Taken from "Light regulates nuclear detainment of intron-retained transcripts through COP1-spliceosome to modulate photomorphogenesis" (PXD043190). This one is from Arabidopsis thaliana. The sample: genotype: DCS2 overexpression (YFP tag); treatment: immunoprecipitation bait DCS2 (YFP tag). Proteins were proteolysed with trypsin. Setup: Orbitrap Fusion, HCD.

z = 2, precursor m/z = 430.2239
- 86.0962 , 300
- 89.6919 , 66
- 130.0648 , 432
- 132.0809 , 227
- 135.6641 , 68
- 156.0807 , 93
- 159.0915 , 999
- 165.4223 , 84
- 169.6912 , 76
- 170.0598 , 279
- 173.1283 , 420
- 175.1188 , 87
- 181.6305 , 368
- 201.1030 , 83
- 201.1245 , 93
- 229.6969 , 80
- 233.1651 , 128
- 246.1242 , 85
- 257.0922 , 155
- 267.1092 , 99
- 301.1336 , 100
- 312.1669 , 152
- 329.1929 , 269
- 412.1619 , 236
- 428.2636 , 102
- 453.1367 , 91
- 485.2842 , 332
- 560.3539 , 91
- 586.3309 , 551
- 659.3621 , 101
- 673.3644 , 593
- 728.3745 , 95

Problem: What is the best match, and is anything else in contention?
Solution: WSTGVGPR (confidence 99%)

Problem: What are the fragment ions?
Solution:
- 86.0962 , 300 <unassigned>
- 89.6919 , 66 <unassigned>
- 130.0648 , 432 <unassigned>
- 132.0809 , 227 <unassigned>
- 135.6641 , 68 <unassigned>
- 156.0807 , 93 <unassigned>
- 159.0915 , 999 <imm. W>
- 165.4223 , 84 <unassigned>
- 169.6912 , 76 <unassigned>
- 170.0598 , 279 <unassigned>
- 173.1283 , 420 <unassigned>
- 175.1188 , 87 <y1>
- 181.6305 , 368 <unassigned>
- 201.1030 , 83 <unassigned>
- 201.1245 , 93 <unassigned>
- 229.6969 , 80 <unassigned>
- 233.1651 , 128 <unassigned>
- 246.1242 , 85 <a2>
- 257.0922 , 155 <unassigned>
- 267.1092 , 99 <unassigned>
- 301.1336 , 100 <unassigned>
- 312.1669 , 152 <y3-NH3>
- 329.1929 , 269 <y3>
- 412.1619 , 236 <unassigned>
- 428.2636 , 102 <y4>
- 453.1367 , 91 <unassigned>
- 485.2842 , 332 <y5>
- 560.3539 , 91 <unassigned>
- 586.3309 , 551 <y6>
- 659.3621 , 101 <unassigned>
- 673.3644 , 593 <y7>
- 728.3745 , 95 <unassigned>